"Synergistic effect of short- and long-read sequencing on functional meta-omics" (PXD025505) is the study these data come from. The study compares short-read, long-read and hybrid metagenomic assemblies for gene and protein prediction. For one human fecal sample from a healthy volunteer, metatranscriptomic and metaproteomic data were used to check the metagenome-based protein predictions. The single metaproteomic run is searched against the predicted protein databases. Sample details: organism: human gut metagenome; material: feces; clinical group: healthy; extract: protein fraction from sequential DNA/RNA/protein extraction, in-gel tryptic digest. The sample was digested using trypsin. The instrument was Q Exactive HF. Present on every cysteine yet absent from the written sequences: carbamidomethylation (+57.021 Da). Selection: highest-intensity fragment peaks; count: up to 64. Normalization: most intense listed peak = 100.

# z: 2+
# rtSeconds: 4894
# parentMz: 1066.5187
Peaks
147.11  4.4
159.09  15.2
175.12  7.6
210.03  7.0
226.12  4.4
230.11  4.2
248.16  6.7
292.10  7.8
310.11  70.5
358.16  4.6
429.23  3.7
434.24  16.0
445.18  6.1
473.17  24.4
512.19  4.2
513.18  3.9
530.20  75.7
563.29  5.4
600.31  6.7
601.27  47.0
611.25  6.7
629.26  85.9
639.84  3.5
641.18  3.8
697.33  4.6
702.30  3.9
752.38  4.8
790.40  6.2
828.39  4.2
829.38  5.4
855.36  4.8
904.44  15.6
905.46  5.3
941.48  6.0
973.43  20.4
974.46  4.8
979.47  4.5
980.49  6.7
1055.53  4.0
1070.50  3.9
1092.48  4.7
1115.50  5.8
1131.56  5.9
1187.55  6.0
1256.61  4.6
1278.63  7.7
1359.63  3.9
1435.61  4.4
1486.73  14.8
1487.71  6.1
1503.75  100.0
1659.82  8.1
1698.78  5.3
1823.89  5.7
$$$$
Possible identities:
#1 DGHYGVPQFNINNLEWTK, probability 0.99
Modified residues: none
Monoisotopic mass: 2131.0123 Da
Precursor error: +4.9 ppm
Share of listed intensity explained: 79%
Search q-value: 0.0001
Neutral mass: 2131.023 Da
Assigned peaks: y1 at 147.11, y2 at 248.16, y3 at 434.24, y4 at 563.29, y6 at 790.40, y7 at 904.44, y10 at 1278.63, y10(2+) at 639.84, y12 at 1503.75, y12(2+) at 752.38, y14 at 1659.82, y16(2+) at 980.49, b3 at 310.11, b4 at 473.17, b5 at 530.20, b6 at 629.26, b10 at 1115.50, b15 at 1698.78, y12-17 at 1486.73, b3-18 at 292.10, b5-18 at 512.19, b6-18 at 611.25, a4 at 445.18, a6 at 601.27, int. PQ at 226.12, int. PQFNI at 600.31, imm(W) at 159.09